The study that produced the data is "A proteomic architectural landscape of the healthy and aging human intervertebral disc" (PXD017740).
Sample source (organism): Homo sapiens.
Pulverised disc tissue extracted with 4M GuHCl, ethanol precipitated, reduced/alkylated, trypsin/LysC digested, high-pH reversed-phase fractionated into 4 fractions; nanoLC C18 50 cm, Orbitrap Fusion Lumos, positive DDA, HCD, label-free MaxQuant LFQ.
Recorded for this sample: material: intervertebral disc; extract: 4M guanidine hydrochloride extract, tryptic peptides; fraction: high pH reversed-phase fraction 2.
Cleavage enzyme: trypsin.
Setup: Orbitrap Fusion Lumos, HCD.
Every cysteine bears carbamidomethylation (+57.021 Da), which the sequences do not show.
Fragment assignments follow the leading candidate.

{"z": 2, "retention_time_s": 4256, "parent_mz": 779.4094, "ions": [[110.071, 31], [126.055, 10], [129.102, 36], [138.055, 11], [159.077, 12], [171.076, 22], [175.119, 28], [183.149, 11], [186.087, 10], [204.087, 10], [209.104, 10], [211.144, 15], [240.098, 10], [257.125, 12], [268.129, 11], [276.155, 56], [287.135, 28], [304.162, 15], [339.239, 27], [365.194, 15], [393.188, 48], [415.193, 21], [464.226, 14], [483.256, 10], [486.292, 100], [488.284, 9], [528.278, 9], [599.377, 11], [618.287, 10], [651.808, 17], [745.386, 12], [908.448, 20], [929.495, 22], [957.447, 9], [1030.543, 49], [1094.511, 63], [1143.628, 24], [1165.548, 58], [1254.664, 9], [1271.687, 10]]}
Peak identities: y2 (276.155); y4 (486.292); y5 (599.377); y8 (929.495); y9 (1030.543); y10 (1143.628); y11 (1271.687); b2 (159.077); b3 (287.135); b4 (415.193); b5 (528.278); y11-NH3 (1254.664); internal PIK (339.239)
ID: TGQQLTSDQLPIKE (confidence 0.99)
Modifications: none | Formula: C66H112N18O25 | Theoretical neutral mass: 1556.8046 Da | Precursor mass error: -0.2 ppm | Cleavages seen: 8 of 13 | Species: Homo sapiens | Observed mass: 1556.804 Da | Peptide ends: one end was not made by the enzyme | Order not fixed by the main ion series: T1-G2, S7-Q9, P11-I12, K13-E14